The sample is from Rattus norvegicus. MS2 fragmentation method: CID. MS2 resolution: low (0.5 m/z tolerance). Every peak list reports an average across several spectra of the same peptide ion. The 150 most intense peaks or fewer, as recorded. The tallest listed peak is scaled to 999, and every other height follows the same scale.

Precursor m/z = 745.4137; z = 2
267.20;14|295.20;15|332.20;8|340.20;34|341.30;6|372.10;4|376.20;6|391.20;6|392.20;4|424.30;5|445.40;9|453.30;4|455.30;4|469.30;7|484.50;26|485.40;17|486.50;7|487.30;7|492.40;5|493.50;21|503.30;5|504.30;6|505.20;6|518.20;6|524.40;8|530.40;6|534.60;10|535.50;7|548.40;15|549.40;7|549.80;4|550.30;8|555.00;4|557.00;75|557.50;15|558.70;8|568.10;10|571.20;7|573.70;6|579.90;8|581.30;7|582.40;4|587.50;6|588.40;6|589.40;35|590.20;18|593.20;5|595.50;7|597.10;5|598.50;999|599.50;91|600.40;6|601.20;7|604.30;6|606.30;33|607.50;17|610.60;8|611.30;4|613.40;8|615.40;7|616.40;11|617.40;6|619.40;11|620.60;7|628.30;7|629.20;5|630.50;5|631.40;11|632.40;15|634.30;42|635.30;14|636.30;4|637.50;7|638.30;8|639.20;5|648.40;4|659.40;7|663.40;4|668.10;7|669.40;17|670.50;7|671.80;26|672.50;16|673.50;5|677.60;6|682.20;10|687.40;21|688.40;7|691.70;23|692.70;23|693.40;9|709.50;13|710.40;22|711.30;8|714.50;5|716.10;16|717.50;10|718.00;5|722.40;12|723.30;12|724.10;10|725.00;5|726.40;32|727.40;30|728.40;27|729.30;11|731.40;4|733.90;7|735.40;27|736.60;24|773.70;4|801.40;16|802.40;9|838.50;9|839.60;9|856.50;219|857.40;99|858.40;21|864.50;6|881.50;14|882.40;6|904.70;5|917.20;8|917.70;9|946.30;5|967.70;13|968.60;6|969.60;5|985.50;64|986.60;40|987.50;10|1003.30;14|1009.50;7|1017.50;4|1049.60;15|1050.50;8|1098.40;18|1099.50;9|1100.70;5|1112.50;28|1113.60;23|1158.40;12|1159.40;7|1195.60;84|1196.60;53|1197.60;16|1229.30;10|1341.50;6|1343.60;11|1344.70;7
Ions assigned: y7 (856.50), y8 +E (985.50), y8^2 (493.50), y10 +PL (1195.60), y10^2 (598.50), y11^2 +F (671.80), b5 (634.30), y10-18^2 (589.40), a5 (606.30), b5+i (635.30), y7+i (857.40), y8+i (986.60), y10+i (1196.60)
Putative peptide: FFPLEPWQIGKK
Confidence: confident
Calculated mass: 1488.8129 Da
Matched intensity: 53%
Cleavages seen: 4 of 11
Source protein: D-dopachrome decarboxylase (Ddt, P80254)
Order taken from the database: P3-L4, P6-K12